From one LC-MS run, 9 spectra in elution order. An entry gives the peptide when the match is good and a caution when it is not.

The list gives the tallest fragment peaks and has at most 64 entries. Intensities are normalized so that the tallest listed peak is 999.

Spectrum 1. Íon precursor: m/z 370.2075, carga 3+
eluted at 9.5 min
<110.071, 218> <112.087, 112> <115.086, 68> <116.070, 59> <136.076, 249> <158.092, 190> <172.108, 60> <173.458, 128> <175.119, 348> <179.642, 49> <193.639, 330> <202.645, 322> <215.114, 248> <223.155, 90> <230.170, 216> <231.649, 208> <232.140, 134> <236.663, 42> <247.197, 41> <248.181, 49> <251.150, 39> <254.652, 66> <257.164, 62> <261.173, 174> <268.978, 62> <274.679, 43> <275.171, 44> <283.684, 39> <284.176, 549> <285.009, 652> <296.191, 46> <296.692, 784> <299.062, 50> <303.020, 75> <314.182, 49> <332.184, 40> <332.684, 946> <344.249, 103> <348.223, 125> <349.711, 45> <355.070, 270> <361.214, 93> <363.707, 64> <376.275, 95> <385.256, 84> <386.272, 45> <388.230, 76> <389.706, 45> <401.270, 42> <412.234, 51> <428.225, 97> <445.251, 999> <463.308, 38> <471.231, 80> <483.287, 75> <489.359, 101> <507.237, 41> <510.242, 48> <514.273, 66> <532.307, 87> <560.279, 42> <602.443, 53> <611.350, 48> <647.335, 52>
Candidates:
#1 [+229.1629]-RYN[+0.9840]GGVGR	99%
Modifications: a TMT 6/10/11-plex tag on the N-terminus and deamidation on N3
Monoisotopic mass: 1107.5988 Da
Mass error: +1.7 ppm
Bonds covered: 7 of 7
Organism: Homo sapiens
Fragment ions: 175.119 is y1 | 232.140 is y2 | 388.230 is y4 | 445.251 is y5 | 560.279 is y6 | 386.272 is b1 | 193.639 is b1²⁺ | 275.171 is b2²⁺ | 332.684 is b3²⁺ | 389.706 is b5²⁺ | 158.092 is y1-NH3 | 215.114 is y2-NH3 | 314.182 is y3-NH3 | 428.225 is y5-NH3 | 532.307 is b2-NH3 | 647.335 is b3-NH3 | 112.087 is Imm-R-NH3 | 136.076 is Imm-Y | 230.170 is intact tag

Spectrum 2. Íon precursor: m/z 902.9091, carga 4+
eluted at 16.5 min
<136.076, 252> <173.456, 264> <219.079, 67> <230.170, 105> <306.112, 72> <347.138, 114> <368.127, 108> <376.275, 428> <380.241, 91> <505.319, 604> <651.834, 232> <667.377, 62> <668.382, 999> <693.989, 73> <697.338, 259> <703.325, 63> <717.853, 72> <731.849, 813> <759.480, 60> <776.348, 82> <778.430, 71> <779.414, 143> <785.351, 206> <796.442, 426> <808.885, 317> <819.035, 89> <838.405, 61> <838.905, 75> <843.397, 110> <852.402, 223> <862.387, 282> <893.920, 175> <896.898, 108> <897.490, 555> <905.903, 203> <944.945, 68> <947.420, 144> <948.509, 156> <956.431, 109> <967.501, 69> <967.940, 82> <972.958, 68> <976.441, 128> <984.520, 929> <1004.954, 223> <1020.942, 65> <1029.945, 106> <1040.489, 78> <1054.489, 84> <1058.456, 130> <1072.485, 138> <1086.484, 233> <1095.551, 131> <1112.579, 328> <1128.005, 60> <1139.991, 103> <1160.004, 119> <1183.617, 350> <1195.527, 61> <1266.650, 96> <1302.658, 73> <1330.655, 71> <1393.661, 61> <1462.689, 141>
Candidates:
#1 [+229.1629]-GK[+229.1629]DTC[+57.0215]EEDC[+57.0215]PGSTM[+31.9898]GYM[+15.9949]AQSTQYEK[+229.1629]	70%
#2 [+229.1629]-GK[+229.1629]DTC[+57.0215]EEDC[+57.0215]P[+15.9949]GSTM[+31.9898]GYMAQSTQYEK[+229.1629]	15%
The fragments leave the site open.
Organism: Homo sapiens
Fragment ions under the best match: 376.275 is y1 | 505.319 is y2 | 668.382 is y3 | 796.442 is y4 | 897.490 is y5 | 984.520 is y6 | 1112.579 is y7 | 1183.617 is y8 | 1330.655 is y9 | 759.480 is b3 | 380.241 is b3²⁺ | 1393.661 is b8 | 697.338 is b8²⁺ | 1029.945 is b14²⁺ | 1058.456 is b15²⁺ | 1139.991 is b16²⁺ | 778.430 is y4-H2O | 779.414 is y4-NH3 | 967.501 is y6-NH3 | 1095.551 is y7-NH3 | 1266.650 is y9-CH4SO | 1020.942 is b14-H2O²⁺ | 219.079 is internal M[+15.9949]A | 347.138 is internal M[+15.9949]AQ | 368.127 is internal GYM[+15.9949] | 136.076 is Imm-Y | 230.170 is intact tag

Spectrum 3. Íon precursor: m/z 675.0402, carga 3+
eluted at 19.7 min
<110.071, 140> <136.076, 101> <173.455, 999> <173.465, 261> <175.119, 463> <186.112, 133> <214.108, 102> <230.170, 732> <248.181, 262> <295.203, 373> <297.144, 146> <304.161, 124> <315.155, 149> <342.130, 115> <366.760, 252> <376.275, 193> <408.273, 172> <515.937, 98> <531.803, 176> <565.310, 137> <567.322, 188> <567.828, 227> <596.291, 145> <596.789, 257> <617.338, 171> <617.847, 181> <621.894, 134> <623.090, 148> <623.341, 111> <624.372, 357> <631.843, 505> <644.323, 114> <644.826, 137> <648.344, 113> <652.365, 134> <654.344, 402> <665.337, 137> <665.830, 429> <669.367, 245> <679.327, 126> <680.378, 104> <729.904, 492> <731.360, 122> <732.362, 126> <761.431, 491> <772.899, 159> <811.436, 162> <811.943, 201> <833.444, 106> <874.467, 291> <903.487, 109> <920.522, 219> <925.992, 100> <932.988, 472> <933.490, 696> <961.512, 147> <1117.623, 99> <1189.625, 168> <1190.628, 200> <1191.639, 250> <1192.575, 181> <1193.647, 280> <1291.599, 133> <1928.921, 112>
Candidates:
#1 [+229.1629]-QK[+229.1629]W[+31.9898]EAEPVYVQR	90%
Modifications: a TMT 6/10/11-plex tag on the N-terminus, a TMT 6/10/11-plex tag on K2 and dioxidation on W3
Monoisotopic mass: 2022.0940 Da
Mass error: +2.3 ppm
Bonds covered: 7 of 11
Organism: Homo sapiens
Fragment ions: 175.119 is y1 | 565.310 is y4 | 761.431 is y6 | 961.512 is y8 | 833.444 is y11²⁺ | 531.803 is b4²⁺ | 567.322 is b5²⁺ | 631.843 is b6²⁺ | 729.904 is b8²⁺ | 811.436 is b9²⁺ | 1291.599 is y10-NH3 | 669.367 is parent-NH3³⁺ | 136.076 is Imm-Y | 230.170 is intact tag | 567.828 is b5²⁺ 13C | 811.943 is b9²⁺ 13C

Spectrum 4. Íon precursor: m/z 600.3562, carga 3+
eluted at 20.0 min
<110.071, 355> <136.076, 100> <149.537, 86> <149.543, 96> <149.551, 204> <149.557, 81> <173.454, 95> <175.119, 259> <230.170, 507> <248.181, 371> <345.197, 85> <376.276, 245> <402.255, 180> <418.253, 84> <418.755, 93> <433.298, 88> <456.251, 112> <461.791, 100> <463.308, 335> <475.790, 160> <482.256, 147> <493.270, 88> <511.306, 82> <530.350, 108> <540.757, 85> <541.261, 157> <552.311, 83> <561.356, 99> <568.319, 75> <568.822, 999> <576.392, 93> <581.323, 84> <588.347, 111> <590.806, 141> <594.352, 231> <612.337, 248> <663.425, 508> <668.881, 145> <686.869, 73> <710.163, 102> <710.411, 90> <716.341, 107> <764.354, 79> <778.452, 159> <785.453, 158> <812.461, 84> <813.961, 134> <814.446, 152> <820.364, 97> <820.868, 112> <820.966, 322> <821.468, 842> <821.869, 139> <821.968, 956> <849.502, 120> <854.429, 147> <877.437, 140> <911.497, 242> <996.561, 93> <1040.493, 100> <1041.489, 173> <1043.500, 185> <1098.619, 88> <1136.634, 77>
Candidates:
#1 [+229.1629]-SK[+229.1629]EFADSISK[+229.1629]	99%
Modifications: a TMT 6/10/11-plex tag on the N-terminus, a TMT 6/10/11-plex tag on K2 and a TMT 6/10/11-plex tag on K10
Monoisotopic mass: 1798.0445 Da
Mass error: +1.3 ppm
Bonds covered: 7 of 9
Organism: Homo sapiens
Fragment ions: 376.276 is y1 | 463.308 is y2 | 576.392 is y3 | 663.425 is y4 | 778.452 is y5 | 996.561 is y7 | 402.255 is b3²⁺ | 475.790 is b4²⁺ | 511.306 is b5²⁺ | 1136.634 is b6 | 568.822 is b6²⁺ | 612.337 is b7²⁺ | 668.881 is b8²⁺ | 594.352 is parent-H2O³⁺ | 230.170 is intact tag

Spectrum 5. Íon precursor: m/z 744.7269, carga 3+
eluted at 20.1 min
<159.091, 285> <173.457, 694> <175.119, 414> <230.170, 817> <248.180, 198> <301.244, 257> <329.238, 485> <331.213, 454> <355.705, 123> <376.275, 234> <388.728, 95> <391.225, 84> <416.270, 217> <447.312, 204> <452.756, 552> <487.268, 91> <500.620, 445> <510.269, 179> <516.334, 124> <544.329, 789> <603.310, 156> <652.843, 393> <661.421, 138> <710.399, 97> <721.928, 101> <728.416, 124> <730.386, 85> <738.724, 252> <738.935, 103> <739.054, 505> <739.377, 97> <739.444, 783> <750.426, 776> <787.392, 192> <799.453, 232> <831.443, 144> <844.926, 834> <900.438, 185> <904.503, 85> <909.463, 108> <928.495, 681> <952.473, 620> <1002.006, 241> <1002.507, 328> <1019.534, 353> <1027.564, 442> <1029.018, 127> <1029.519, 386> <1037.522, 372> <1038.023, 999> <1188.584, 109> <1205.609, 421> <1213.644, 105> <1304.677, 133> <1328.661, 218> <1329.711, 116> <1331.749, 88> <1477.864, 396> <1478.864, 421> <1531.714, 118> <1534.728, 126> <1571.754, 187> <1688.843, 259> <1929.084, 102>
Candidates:
#1 [+229.1629]-VSQPSAEVWNEN[+0.9840]K[+229.1629]ER	90%
#2 [+229.1629]-VSQPSAEVWN[+0.9840]ENK[+229.1629]ER	10%
The fragments leave the site open.
Modifications: a TMT 6/10/11-plex tag on the N-terminus, deamidation on N12 and a TMT 6/10/11-plex tag on K13
Monoisotopic mass: 2231.1588 Da
Mass error: +0.0 ppm
Bonds covered: 11 of 14
Organism: Homo sapiens
Fragment ions under the best match: 175.119 is y1 | 661.421 is y3 | 331.213 is y3²⁺ | 388.728 is y4²⁺ | 1019.534 is y6 | 510.269 is y6²⁺ | 1205.609 is y7 | 603.310 is y7²⁺ | 1304.677 is y8 | 652.843 is y8²⁺ | 1688.843 is y12 | 844.926 is y12²⁺ | 952.473 is y14²⁺ | 329.238 is b1 | 416.270 is b2 | 544.329 is b3 | 728.416 is b5 | 799.453 is b6 | 928.495 is b7 | 1027.564 is b8 | 1213.644 is b9 | 1571.754 is b12 | 1002.507 is y6-NH3 | 1188.584 is y7-NH3 | 787.392 is y11-H2O²⁺ | 900.438 is y13-NH3²⁺ | 710.399 is b5-H2O | 301.244 is a1 | 516.334 is a3 | 738.724 is parent-H2O³⁺ | 739.054 is parent-NH3³⁺ | 159.091 is Imm-W | 230.170 is intact tag

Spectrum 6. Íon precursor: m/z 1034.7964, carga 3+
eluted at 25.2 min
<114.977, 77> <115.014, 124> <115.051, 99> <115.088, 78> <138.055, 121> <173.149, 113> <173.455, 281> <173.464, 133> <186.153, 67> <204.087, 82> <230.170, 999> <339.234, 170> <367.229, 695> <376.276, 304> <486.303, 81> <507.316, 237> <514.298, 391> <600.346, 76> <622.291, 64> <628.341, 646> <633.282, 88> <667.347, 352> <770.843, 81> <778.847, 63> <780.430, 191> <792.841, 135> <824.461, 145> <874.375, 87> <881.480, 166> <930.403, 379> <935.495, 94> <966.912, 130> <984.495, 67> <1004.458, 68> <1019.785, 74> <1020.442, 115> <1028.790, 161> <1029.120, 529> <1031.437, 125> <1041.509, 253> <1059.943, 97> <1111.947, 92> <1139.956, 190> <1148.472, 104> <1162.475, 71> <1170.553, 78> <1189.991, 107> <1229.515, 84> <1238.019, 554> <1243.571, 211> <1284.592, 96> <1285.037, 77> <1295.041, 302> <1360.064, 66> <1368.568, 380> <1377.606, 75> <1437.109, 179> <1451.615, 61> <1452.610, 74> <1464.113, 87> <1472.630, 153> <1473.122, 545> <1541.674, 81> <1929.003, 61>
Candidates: unassigned

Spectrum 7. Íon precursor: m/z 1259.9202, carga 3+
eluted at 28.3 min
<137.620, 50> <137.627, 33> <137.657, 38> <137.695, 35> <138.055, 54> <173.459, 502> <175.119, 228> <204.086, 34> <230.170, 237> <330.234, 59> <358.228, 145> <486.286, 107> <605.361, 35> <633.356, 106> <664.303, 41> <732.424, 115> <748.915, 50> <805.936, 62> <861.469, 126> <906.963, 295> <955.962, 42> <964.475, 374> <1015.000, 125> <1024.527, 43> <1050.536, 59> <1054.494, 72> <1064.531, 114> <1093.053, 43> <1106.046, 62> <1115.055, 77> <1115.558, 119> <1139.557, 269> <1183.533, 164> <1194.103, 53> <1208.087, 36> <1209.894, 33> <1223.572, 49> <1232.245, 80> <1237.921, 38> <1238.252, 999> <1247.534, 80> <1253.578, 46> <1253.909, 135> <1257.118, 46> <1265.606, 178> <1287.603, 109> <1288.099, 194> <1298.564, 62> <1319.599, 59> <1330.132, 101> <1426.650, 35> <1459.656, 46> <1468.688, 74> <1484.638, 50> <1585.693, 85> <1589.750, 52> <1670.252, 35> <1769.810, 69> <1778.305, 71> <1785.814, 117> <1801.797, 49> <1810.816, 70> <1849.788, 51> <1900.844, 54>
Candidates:
#1 [+229.1629]-QQFVEYDK[+229.1629]NSDDTVTWDEYNIQM[+15.9949]YDR as its M+1 isotope	99%
Modifications: a TMT 6/10/11-plex tag on the N-terminus, a TMT 6/10/11-plex tag on K8 and oxidation on M23
Monoisotopic mass: 3775.7354 Da
Bonds covered: 19 of 25
Organism: Homo sapiens
Fragment ions: 175.119 is y1 | 1247.534 is y9 | 1849.788 is y14 | 1319.599 is y19²⁺ | 358.228 is b1 | 486.286 is b2 | 633.356 is b3 | 732.424 is b4 | 861.469 is b5 | 1024.527 is b6 | 1139.557 is b7 | 748.915 is b8²⁺ | 805.936 is b9²⁺ | 906.963 is b11²⁺ | 964.475 is b12²⁺ | 1015.000 is b13²⁺ | 1064.531 is b14²⁺ | 1115.055 is b15²⁺ | 1208.087 is b16²⁺ | 1265.606 is b17²⁺ | 1330.132 is b18²⁺ | 1468.688 is b20²⁺ | 664.303 is y5-CH4SO | 1054.494 is y8-CH4SO | 1183.533 is y9-CH4SO | 1298.564 is y10-CH4SO | 1484.638 is y11-CH4SO | 1585.693 is y12-CH4SO | 1785.814 is y14-CH4SO | 1900.844 is y15-CH4SO | 1287.603 is y19-CH4SO²⁺ | 955.962 is b12-NH3²⁺ | 1106.046 is b15-H2O²⁺ | 330.234 is a1 | 605.361 is a3 | 1238.252 is parent-CH4SO³⁺ | 1253.578 is parent-H2O³⁺ | 1253.909 is parent-NH3³⁺ | 230.170 is intact tag | 1115.558 is b15²⁺ 13C | 1288.099 is y19-CH4SO²⁺ 13C

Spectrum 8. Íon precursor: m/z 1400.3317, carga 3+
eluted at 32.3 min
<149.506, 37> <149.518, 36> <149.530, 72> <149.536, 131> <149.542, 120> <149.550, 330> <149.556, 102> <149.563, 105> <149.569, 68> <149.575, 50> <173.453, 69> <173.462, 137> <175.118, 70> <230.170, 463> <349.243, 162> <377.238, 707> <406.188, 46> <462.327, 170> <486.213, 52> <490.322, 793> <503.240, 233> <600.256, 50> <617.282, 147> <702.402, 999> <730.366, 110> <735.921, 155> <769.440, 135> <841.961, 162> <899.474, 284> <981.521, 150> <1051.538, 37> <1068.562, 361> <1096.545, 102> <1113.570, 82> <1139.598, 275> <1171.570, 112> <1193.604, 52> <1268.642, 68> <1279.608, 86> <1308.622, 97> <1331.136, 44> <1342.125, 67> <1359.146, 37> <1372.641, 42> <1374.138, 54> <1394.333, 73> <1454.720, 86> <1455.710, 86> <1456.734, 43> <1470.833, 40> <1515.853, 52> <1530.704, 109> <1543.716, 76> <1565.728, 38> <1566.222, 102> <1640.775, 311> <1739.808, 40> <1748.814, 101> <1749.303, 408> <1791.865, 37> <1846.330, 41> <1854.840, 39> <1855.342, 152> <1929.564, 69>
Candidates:
#1 [+229.1629]-FIPDPNAEK[+229.1629]PDDWNEDTDGEWEAPQILNPAC[+57.0215]R as its M+1 isotope	80%
Fragment ions: 175.118 is y1 | 406.188 is y3 | 503.240 is y4 | 617.282 is y5 | 730.366 is y6 | 1068.562 is y9 | 1139.598 is y10 | 1268.642 is y11 | 1454.720 is y12 | 1640.775 is y14 | 1854.840 is y30²⁺ | 377.238 is b1 | 490.322 is b2 | 702.402 is b4 | 1113.570 is b8 | 1470.833 is b9 | 735.921 is b9²⁺ | 841.961 is b11²⁺ | 899.474 is b12²⁺ | 1171.570 is b16²⁺ | 1279.608 is b18²⁺ | 1372.641 is b20²⁺ | 1565.728 is b23²⁺ | 486.213 is y4-NH3 | 600.256 is y5-NH3 | 1051.538 is y9-NH3 | 1739.808 is y28-H2O²⁺ | 1846.330 is y30-NH3²⁺ | 1096.545 is b8-NH3 | 349.243 is a1 | 462.327 is a2 | 1394.333 is parent-NH3³⁺ | 769.440 is internal PNAEK[+229.1629] | 230.170 is intact tag | 1566.222 is b23²⁺ 13C | 1855.342 is y30²⁺ 13C

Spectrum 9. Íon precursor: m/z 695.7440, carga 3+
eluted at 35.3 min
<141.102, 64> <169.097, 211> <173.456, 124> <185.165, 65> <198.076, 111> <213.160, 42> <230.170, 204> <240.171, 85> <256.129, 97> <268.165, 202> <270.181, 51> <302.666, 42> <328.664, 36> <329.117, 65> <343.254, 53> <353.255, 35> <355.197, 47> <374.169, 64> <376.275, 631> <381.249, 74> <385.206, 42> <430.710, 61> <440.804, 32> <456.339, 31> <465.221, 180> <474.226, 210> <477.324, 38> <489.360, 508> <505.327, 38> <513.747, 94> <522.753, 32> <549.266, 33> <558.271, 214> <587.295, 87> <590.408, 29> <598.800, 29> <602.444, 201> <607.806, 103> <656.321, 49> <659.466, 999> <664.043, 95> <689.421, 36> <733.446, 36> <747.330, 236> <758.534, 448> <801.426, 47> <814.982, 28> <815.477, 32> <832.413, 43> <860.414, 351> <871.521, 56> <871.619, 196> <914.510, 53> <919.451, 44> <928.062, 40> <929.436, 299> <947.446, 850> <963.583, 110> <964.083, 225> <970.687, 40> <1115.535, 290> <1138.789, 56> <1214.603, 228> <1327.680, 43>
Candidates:
#1 [+229.1629]-N[+0.9840]AGNC[+57.0215]LSPAVIVGLLK[+229.1629]	55%
#2 [+229.1629]-NAGN[+0.9840]C[+57.0215]LSPAVIVGLLK[+229.1629]	40%
The fragments leave the site open.
Organism: Homo sapiens
Fragment ions under the best match: 376.275 is y1 | 489.360 is y2 | 602.444 is y3 | 659.466 is y4 | 758.534 is y5 | 871.619 is y6 | 970.687 is y7 | 587.295 is b4 | 747.330 is b5 | 860.414 is b6 | 947.446 is b7 | 1115.535 is b9 | 1214.603 is b10 | 1327.680 is b11 | 929.436 is b7-H2O | 832.413 is a6 | 919.451 is a7 | 141.102 is internal PA-CO | 169.097 is internal PA | 185.165 is internal VI-CO | 213.160 is internal VI | 256.129 is internal SPA | 268.165 is internal PAV | 270.181 is internal IVG | 355.197 is internal SPAV | 381.249 is internal PAVI | 230.170 is intact tag

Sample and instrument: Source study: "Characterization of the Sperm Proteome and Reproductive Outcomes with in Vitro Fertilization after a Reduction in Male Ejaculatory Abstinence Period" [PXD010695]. Derived from Homo sapiens. Proteolysis was carried out with trypsin. Spectra were recorded on Orbitrap Fusion using HCD fragmentation.